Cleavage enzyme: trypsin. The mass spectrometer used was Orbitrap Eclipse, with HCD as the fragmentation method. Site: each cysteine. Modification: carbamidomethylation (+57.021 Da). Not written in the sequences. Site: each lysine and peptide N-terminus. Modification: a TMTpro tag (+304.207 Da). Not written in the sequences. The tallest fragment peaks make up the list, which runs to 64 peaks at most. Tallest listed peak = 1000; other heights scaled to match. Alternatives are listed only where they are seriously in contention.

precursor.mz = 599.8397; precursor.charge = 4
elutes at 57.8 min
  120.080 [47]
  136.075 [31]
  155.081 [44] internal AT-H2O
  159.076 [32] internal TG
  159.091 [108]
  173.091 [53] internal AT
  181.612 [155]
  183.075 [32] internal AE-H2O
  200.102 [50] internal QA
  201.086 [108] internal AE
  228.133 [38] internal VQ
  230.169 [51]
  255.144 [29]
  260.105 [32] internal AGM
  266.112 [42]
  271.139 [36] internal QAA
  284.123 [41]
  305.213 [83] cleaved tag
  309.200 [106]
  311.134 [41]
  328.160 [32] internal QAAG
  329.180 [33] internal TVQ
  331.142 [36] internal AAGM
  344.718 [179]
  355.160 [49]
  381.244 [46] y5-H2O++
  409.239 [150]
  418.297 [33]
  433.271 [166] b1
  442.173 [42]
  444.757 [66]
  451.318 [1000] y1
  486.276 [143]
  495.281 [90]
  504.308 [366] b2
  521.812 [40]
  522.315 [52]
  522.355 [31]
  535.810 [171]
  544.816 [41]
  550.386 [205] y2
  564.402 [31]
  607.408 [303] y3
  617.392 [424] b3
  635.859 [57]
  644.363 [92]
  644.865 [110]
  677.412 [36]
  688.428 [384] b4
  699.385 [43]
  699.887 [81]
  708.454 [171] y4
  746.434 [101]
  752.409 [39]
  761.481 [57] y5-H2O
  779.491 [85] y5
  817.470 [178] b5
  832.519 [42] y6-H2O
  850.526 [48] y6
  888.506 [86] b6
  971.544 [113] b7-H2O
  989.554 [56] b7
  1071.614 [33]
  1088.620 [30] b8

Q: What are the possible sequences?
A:
1) QALAEATVQAAGMAATGVK (99%)

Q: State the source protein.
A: Intermembrane lipid transfer protein VPS13A (VPS13A, Q96RL7), residues 1180 to 1198.

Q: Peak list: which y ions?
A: y1, y2, y3, y4, y5 and y6.

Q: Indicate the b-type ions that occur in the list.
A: b1, b2, b3, b4, b5, b6, b7 and b8.